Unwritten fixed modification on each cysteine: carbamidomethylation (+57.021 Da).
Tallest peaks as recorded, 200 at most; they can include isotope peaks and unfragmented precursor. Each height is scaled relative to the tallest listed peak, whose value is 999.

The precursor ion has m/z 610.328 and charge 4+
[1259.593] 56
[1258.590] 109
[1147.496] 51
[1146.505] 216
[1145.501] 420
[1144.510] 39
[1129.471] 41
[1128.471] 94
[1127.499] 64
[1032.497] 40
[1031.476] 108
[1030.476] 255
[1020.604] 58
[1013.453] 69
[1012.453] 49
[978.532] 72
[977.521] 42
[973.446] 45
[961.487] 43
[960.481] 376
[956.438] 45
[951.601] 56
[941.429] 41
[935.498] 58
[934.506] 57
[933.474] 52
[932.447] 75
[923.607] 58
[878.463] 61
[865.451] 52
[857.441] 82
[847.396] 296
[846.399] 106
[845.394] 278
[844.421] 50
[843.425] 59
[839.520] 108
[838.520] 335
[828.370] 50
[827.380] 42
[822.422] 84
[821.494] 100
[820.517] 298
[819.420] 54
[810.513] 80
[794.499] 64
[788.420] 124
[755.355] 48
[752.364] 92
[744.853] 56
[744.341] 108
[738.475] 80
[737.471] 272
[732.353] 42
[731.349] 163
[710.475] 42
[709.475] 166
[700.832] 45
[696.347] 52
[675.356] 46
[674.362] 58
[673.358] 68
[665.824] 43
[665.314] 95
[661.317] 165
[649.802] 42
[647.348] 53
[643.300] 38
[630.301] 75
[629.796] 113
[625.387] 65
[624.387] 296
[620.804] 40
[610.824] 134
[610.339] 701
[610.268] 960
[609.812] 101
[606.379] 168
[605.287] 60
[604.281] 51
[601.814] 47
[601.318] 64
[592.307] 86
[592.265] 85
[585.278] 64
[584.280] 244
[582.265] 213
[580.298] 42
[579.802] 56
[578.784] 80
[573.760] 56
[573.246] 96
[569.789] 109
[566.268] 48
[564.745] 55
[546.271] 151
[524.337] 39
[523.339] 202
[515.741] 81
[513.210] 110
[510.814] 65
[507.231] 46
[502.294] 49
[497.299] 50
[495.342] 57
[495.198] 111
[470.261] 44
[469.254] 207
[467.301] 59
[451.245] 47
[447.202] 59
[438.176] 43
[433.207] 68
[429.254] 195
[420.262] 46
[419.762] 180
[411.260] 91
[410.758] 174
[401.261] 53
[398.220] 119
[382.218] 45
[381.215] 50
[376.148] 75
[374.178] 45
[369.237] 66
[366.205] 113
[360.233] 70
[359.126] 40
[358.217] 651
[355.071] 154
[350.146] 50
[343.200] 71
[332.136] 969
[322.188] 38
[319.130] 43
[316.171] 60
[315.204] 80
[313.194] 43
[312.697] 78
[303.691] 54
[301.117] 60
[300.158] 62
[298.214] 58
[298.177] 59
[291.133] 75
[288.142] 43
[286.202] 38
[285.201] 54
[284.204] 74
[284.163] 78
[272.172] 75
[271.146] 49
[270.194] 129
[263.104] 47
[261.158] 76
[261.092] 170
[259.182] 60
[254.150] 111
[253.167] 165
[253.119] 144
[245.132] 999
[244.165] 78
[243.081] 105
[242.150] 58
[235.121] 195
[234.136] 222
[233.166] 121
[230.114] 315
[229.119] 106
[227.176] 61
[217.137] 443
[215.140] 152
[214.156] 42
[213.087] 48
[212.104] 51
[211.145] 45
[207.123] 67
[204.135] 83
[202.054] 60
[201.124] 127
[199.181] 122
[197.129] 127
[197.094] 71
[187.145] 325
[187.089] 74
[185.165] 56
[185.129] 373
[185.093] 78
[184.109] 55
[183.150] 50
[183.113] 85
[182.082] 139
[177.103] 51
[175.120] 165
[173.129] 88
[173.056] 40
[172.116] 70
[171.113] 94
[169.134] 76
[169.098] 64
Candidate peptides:
1) LRPGVTLTLSAAIDGQNFN(deam)AGGHK (98%)
Modified residues: deamidation on N19
Molecular formula: C106H172N32O34
Share of listed intensity explained: 34%
Bonds covered: 17 of 23
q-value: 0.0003
Source protein: Voltage-dependent anion-selective channel protein 3 (101739703, A0A8R2APP9)
Position in protein: 334-357
Observed mass: 2437.283 Da
Matched peaks: 175.12 [b3-H2O(2+)], 212.10 [internal-SAA-H2O], 230.11 [internal-SAA], 253.17 [b2-NH3], 254.15 [internal-PGV], 270.19 [b2], 300.16 [internal-AID], 301.12 [internal-DGQ], 303.69 [b6-H2O(2+)], 312.70 [b6(2+)], 343.20 [internal-LSAA], 360.23 [b7-H2O(2+)], 369.24 [b7(2+)], 398.22 [y4], 410.76 [b8-H2O(2+)], 411.26 [b8-H2O(2+) M+1], 419.76 [b8(2+)], 420.26 [b8(2+) M+1], 447.20 [internal-GQNF], 467.30 [b9-H2O(2+)], 469.25 [y5], 470.26 [y5 M+1], 495.34 [a5], 507.23 [y10-NH3(2+)], 510.81 [b10-H2O(2+)], 515.74 [y10(2+)], 523.34 [b5], 524.34 [b5 M+1], 564.75 [y11-NH3(2+)], 584.28 [y6], 585.28 [y6 M+1], 606.38 [b6-H2O], 624.39 [b6], 625.39 [b6 M+1], 629.80 [y12(2+)], 630.30 [y12(2+) M+1], 665.31 [y13(2+)], 700.83 [y14(2+)], 709.48 [a7], 710.48 [a7 M+1], 731.35 [y7], 732.35 [y7 M+1], 737.47 [b7], 738.48 [b7 M+1], 744.34 [y15(2+)], 820.52 [b8-H2O], 821.49 [b8-NH3], 828.37 [y8-NH3], 838.52 [b8], 839.52 [b8 M+1], 845.39 [y8], 846.40 [y8 M+1], 923.61 [a9], 951.60 [b9], 973.45 [y9], 1013.45 [y10-NH3], 1030.48 [y10], 1031.48 [y10 M+1], 1127.50 [y11-H2O], 1128.47 [y11-NH3], 1129.47 [y11-NH3 M+1], 1145.50 [y11], 1146.51 [y11 M+1], 1258.59 [y12], 1259.59 [y12 M+1]

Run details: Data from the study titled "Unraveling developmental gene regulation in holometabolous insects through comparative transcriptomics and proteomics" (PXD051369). In terms of species, the sample is from Bombyx mori. Conditions of this sample: material: whole animal; time: pupa, day 3 post-pupation; stage: pupa. The proteins underwent trypsin digestion. Instrument used: Orbitrap Exploris 480. Fragmentation used: HCD.